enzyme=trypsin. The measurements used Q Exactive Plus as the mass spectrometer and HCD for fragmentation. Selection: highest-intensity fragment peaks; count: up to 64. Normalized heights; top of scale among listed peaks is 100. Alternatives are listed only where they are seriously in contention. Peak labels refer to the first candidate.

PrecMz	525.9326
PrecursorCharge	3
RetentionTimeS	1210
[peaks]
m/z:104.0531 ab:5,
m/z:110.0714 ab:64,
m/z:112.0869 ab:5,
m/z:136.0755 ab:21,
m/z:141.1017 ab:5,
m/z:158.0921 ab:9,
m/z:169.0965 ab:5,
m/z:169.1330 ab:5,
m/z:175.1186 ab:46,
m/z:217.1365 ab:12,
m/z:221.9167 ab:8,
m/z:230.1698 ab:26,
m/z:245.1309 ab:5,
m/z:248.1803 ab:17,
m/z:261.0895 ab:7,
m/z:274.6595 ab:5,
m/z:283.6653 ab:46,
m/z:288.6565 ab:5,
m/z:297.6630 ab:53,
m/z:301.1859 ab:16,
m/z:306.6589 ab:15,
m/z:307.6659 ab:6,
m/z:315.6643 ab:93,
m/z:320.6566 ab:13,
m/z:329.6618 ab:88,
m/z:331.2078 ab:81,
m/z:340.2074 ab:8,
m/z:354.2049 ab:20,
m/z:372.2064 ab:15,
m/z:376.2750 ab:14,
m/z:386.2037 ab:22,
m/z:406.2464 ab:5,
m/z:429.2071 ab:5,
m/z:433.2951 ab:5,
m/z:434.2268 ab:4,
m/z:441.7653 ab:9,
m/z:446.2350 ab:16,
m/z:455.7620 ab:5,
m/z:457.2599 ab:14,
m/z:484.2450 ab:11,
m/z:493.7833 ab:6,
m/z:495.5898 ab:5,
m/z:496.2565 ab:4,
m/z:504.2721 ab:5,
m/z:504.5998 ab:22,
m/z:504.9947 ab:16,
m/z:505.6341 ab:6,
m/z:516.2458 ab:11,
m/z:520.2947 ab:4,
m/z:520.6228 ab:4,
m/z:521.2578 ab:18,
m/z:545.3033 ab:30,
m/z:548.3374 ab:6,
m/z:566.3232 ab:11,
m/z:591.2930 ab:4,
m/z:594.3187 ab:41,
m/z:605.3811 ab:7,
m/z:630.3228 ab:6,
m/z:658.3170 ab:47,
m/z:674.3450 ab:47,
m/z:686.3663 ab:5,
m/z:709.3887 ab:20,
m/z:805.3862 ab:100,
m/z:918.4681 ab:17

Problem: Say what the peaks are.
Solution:
- y1, 175.12
- y3, 331.21
- y4, 446.24
- y5, 545.30
- y6, 674.35
- y7, 805.39
- y8, 918.47
- b2, 434.23
- b3, 521.26
- b4, 658.32
- b4^2, 329.66
- b5^2, 386.20
- b7^2, 516.25
- y1-17, 158.09
- y4-17, 429.21
- y11-18^2, 591.29
- b3-64, 457.26
- b4-64, 594.32
- b4-18^2, 320.66
- a4, 630.32
- p-64^3, 504.60
- internal IM-28, 217.14
- internal IM, 245.13
- internal ME, 261.09
- imm. M, 104.05
- imm. H, 110.07
- imm. R-17, 112.09
- intact tag, 230.17

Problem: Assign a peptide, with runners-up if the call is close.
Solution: (tmt)-M(ox)GSHIMEVDGVR
Est. probability: 99%
Could also be: n/a

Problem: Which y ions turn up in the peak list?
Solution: y1, y3, y4, y5, y6, y7 and y8.

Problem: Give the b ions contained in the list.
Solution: b2, b3, b4, b5 and b7.

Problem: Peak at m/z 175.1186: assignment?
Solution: The peak at m/z 175.1186 is assigned to y1, which represents the last residue (R), charge 1+.